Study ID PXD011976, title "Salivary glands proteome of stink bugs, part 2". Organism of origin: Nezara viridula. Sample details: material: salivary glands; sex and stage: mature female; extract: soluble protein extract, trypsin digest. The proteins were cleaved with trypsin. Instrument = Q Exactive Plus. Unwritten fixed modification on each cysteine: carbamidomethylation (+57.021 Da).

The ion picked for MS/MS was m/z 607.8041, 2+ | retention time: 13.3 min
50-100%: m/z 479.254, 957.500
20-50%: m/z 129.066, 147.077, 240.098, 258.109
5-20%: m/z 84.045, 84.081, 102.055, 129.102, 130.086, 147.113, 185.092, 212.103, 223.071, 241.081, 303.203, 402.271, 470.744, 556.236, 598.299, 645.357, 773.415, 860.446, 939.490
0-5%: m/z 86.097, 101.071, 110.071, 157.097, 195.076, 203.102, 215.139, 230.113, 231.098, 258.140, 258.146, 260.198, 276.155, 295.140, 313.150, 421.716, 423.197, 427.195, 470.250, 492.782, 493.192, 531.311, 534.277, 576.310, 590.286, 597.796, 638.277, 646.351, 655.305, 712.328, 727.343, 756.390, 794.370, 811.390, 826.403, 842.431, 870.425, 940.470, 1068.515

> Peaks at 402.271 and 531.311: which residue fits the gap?
The spacing comes out at 129.040. That corresponds to glutamate (E), residue mass 129.043.

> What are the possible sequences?
EQPSQNEVGVK, almost certain

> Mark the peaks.
479.25: y9++
957.50: y9+
240.10: b2-H2O+
258.11: b2+
860.45: y8+
102.06: a1+
147.11: y1+
84.05: immonium E-H2O
241.08: b2-NH3+
773.42: y7+
645.36: y6+
303.20: y3+
129.10: y1-H2O+
130.09: y1-NH3+
185.09: int PS
470.74: y9-NH3++
939.49: y9-H2O+
402.27: y4+
556.24: int PSQNE
84.08: immonium K-NH3
655.31: int PSQNEV
157.10: int VG
230.11: a2+
940.47: y9-NH3+
313.15: int QPS
531.31: y5+
295.14: int QPS-H2O
470.25: y9-H2O++
534.28: y10-H2O++
101.07: immonium Q
756.39: y7-NH3+
427.20: int PSQN
842.43: y8-H2O+

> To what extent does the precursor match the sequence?
By calculation the m/z is 607.8042, which means an error of -0.2 ppm.